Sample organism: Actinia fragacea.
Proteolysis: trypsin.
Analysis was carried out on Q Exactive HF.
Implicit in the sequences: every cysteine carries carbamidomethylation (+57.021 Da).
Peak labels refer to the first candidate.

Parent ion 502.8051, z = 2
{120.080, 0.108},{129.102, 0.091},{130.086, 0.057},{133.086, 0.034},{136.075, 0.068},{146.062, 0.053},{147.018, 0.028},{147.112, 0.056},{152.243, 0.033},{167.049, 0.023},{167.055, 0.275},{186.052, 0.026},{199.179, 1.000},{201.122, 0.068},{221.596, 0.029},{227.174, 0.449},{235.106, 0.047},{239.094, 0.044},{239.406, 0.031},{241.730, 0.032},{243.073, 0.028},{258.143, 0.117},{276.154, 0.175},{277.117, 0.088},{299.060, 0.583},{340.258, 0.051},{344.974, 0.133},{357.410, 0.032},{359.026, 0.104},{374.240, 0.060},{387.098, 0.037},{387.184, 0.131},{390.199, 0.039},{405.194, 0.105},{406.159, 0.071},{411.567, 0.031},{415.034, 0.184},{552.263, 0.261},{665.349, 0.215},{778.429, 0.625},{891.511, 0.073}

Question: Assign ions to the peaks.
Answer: {"F immonium": 120.080, "y1-H2O": 129.102, "y1-NH3": 130.086, "y1": 147.112, "a2": 199.179, "b2": 227.174, "y2-H2O": 258.143, "y2": 276.154, "internal FE": 277.117, "b3": 340.258, "internal LLF": 374.240, "y3-H2O": 387.184, "internal LFE": 390.199, "y3": 405.194, "internal FEE": 406.159, "y4": 552.263, "y5": 665.349, "y6": 778.429, "y7": 891.511}

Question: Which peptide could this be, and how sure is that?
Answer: LILLFEEK (very high)

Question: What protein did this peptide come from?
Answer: Allograft inflammatory factor 1-like isoform X1 (LOC116296482, A0A6P8I5U8, Actinia tenebrosa), residues 133 to 140.

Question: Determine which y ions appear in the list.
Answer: y1, y2, y3, y4, y5, y6 and y7.

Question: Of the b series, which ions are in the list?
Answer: b2 and b3.

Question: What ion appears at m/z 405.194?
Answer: Identity of m/z 405.194: y3 - the last 3 residues (EEK), charge 1+.